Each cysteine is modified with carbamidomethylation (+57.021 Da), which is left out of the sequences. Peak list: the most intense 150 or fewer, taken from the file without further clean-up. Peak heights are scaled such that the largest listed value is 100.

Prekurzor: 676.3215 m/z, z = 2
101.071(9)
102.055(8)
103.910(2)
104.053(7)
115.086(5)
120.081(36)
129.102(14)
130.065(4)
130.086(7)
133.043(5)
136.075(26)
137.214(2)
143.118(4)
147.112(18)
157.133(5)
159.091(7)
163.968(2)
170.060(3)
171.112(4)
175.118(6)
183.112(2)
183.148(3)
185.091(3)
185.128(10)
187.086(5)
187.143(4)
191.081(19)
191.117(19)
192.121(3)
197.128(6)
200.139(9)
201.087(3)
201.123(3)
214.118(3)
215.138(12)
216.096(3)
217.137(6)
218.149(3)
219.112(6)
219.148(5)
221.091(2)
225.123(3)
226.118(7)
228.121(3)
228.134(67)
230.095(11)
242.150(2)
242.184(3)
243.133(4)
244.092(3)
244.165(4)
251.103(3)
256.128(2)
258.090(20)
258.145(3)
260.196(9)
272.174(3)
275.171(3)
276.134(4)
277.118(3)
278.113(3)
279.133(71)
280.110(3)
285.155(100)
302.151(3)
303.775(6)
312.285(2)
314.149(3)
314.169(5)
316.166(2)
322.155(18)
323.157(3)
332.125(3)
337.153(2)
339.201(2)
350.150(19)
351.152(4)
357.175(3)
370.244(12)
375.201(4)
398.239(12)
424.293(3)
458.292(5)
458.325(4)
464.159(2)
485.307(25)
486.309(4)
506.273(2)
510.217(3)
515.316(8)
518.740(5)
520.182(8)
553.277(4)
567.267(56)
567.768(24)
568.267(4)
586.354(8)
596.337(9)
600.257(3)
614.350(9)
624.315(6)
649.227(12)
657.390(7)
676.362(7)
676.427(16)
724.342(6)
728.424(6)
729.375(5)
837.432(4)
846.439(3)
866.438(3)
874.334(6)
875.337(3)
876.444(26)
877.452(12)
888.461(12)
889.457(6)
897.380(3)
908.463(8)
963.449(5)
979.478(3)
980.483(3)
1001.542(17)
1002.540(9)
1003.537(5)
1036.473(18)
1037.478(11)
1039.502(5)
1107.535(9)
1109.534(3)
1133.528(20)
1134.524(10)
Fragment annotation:
567.267 y(9)²⁺
120.081 imm F
876.444 y(7)
485.307 y(4)
567.768 y(9)²⁺ iso1
1133.528 y(9)
191.117 a(2)
147.112 y(1)
1036.473 y(8)
129.102 y(1)-H2O
370.244 y(3)-H2O
649.227 int PCFDE
877.452 y(7) iso1
1037.478 y(8) iso1
1134.524 y(9) iso1
614.350 y(5)
101.071 imm Q
596.337 y(5)-H2O
260.196 y(2)
102.055 imm E
520.182 int PCFD
130.086 y(1)-NH3
219.112 b(2)
729.375 y(6)
518.740 y(8)²⁺
133.043 imm C(cam)
568.267 y(9)²⁺ iso2
486.309 y(4) iso1
242.184 y(2)-H2O
192.121 a(2) iso1
316.166 b(3)
339.201 int PQL
Interpretation: AFPCFDEPQLK (prob. 99%)
PTMs: only the fixed ones; Molecular formula: C62H90N14O18S; Explained intensity: 34%; Bonds covered: 8 of 10; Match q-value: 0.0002; Measured neutral mass: 1350.628 Da

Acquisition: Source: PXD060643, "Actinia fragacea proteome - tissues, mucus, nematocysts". This one is from Actinia fragacea. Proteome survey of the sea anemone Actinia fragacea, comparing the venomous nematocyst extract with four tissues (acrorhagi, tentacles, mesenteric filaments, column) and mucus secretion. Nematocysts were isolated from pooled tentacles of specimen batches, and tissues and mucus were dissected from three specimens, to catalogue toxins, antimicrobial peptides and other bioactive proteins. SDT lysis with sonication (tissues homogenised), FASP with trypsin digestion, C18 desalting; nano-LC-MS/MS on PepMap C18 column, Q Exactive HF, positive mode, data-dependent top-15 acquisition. Sample details: material: nematocysts; extract: SDT buffer protein extract, trypsin digest. Digestion protease: trypsin. The instrument used was Q Exactive HF.